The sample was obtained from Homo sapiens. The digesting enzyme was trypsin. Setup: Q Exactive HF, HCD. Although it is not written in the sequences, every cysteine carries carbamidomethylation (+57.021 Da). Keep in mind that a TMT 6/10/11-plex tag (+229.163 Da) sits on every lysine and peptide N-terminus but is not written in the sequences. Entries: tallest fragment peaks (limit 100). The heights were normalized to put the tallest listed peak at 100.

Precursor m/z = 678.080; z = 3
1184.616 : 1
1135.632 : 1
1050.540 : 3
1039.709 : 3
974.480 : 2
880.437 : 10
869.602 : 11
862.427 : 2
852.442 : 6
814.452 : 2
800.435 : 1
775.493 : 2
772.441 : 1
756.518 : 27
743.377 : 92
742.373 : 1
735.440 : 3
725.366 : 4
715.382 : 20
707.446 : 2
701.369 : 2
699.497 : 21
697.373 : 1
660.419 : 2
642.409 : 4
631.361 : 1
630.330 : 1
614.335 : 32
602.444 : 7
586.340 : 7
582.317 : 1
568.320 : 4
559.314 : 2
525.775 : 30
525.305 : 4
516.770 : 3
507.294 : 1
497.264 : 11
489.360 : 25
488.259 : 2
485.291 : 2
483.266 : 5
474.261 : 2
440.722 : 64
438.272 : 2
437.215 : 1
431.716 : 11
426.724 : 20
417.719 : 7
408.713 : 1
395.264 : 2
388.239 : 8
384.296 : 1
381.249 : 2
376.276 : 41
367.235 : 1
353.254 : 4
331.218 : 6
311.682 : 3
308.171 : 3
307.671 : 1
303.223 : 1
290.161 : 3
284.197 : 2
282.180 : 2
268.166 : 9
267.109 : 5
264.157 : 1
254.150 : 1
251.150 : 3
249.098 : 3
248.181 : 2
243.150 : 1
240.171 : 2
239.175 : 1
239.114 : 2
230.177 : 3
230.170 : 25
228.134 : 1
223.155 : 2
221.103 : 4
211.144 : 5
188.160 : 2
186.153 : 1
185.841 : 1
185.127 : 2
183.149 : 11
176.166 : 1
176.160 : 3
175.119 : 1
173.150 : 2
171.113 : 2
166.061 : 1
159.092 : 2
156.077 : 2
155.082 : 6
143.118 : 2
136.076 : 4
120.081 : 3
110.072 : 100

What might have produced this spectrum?
TGPEEHLGILGPLIK, 99%

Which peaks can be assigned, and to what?
110.072 = imm(H), 143.118 = int(LG-CO), 155.082 = int(GP), 171.113 = int(LG), 183.149 = int(PL-CO), 211.144 = int(PL), 223.155 = int(HL-CO), 230.170 = intact tag, 239.114 = int(EH-CO), 249.098 = int(EH-H2O), 251.150 = int(HL), 267.109 = int(EH), 268.166 = int(LGP), 284.197 = int(LGI), 303.223 = a1, 308.171 = int(HLG), 331.218 = b1, 376.276 = y1, 381.249 = int(ILGP), 388.239 = b2, 431.716 = b6-H2O(2+), 437.215 = int(EHLG), 440.722 = b6(2+), 485.291 = b3, 488.259 = b7-H2O(2+), 489.360 = y2, 497.264 = b7(2+), 516.770 = b8-H2O(2+), 525.775 = b8(2+), 582.317 = b9(2+), 586.340 = a4, 602.444 = y3, 614.335 = b4, 699.497 = y4, 715.382 = a5, 725.366 = b5-H2O, 743.377 = b5, 756.518 = y5, 772.441 = b13(2+), 852.442 = a6, 862.427 = b6-H2O, 869.602 = y6, 880.437 = b6, 1039.709 = y8, 1050.540 = b8

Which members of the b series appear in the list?
b1, b2, b3, b4, b5, b6, b7, b8, b9 and b13.